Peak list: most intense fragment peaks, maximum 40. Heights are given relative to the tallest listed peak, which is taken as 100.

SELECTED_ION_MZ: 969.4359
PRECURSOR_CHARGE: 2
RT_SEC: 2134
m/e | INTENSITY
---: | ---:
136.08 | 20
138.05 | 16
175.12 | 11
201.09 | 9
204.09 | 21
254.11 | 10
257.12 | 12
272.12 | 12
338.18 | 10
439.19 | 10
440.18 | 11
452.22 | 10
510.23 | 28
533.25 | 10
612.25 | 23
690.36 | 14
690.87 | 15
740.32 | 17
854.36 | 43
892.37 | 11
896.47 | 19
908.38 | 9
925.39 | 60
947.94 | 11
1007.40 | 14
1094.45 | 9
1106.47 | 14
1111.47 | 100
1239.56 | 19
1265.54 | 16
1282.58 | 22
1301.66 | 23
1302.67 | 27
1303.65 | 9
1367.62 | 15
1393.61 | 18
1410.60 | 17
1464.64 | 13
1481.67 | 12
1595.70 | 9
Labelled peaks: 175.12: y1, 338.18: y2, 452.22: y3, 612.25: y4, 740.32: y5, 854.36: y6, 925.39: y7, 1111.47: y8, 1282.58: y9, 1481.67: y11, 1595.70: y12, 201.09: b2, 272.12: b3, 908.38: y7-NH3, 1094.45: y8-NH3, 1265.54: y9-NH3, 1393.61: y10-NH3, 1464.64: y11-NH3, 254.11: b3-H2O, 439.19: b5-H2O, 440.18: b5-NH3, 510.23: b6-H2O, 257.12: internal AAN, 136.08: immonium Y
Best candidate: EAAANAQK[Carbamyl]WANQC[Carbamidomethyl]NYR
Probability correct: 0.90
Calculated monoisotopic mass: 1936.8598 Da; Error: -1.3 ppm; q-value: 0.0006; Protein: Cysteine-rich secretory protein 3 (CRISP3, P54108); Residues: 68-83; Species: Homo sapiens

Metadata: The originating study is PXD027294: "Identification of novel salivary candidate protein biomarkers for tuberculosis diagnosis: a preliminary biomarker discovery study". This one is from Homo sapiens. Sample conditions: material: saliva. Cleaved with trypsin. Run on Q Exactive, fragmented with HCD.